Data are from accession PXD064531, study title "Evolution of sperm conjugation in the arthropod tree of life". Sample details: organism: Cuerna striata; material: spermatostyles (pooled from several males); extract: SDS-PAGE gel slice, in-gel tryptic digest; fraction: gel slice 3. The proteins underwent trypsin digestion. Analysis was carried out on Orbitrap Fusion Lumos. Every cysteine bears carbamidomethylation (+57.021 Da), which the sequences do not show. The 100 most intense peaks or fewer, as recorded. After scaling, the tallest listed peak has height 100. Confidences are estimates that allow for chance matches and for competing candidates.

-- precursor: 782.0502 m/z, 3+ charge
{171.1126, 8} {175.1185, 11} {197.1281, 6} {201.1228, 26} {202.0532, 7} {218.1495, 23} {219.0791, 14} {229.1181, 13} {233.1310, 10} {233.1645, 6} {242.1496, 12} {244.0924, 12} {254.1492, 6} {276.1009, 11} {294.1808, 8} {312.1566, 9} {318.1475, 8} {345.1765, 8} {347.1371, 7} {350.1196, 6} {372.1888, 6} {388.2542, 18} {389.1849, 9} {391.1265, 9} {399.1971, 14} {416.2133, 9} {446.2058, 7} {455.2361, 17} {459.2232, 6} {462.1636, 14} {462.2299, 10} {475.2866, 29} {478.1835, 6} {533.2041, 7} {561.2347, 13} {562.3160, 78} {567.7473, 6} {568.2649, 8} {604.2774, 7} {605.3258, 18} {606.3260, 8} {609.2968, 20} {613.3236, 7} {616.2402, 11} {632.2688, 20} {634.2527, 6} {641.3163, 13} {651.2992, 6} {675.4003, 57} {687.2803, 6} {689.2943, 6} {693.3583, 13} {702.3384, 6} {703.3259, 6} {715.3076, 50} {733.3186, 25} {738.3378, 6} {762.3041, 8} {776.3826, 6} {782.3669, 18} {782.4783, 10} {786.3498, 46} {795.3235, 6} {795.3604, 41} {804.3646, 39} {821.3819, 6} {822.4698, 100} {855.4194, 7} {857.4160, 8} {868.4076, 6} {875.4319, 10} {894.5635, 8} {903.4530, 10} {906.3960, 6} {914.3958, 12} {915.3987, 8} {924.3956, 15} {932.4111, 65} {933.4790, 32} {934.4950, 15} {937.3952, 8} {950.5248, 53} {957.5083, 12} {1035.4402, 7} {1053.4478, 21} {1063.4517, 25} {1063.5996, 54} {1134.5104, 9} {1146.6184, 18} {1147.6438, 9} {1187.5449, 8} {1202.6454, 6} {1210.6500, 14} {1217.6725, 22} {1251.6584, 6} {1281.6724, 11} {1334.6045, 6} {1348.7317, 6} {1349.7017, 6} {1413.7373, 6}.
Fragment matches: y8 822.4698, y6 562.3160, b9 932.4111, y7 675.4003, y10 1063.5996, y9 950.5248, b7-H2O 715.3076, b8-H2O 786.3498, y5 475.2866, y2-NH3 201.1228, b10 1063.4517, b7 733.3186, y2 218.1495, b6 632.2688, y4 388.2542, int. AM(+15.99) 219.0791, int. AM(+15.99)QD 462.1636, y11 1210.6500, b5 561.2347, b9-H2O 914.3958, int. LQ 242.1496, int. QD 244.0924, int. M(+15.99)Q 276.1009, y12 1281.6724, int. M(+15.99)QD 391.1265, int. M(+15.99)LQ 389.1849, b3 318.1475, b2 171.1126, int. ISSG 345.1765, b9-H2O iso1 915.3987, a6 604.2774, int. AM(+15.99)Q 347.1371, b4 446.2058, y13-CH4SO 1348.7317, int. MAM(+15.99) 350.1196, int. ATAQ 372.1888, b3-CH4SO 254.1492, b9-CH4SO 868.4076
Candidate sequences: {"VAM(+15.99)QDATAQMAM(+15.99)LQFISSGLAK": "high, 99%"}
Formula: C99H166N26O33S3
Theoretical neutral mass: 2343.1273 Da
Precursor error: +0.6 ppm
Matched intensity: 57%
Protein: Aconitase/3-isopropylmalate dehydratase large subunit alpha/beta/alpha domain-containing protein (g.37027, A0A1B6EQJ4)
Location: 84-105
Precursor neutral mass: 2343.129 Da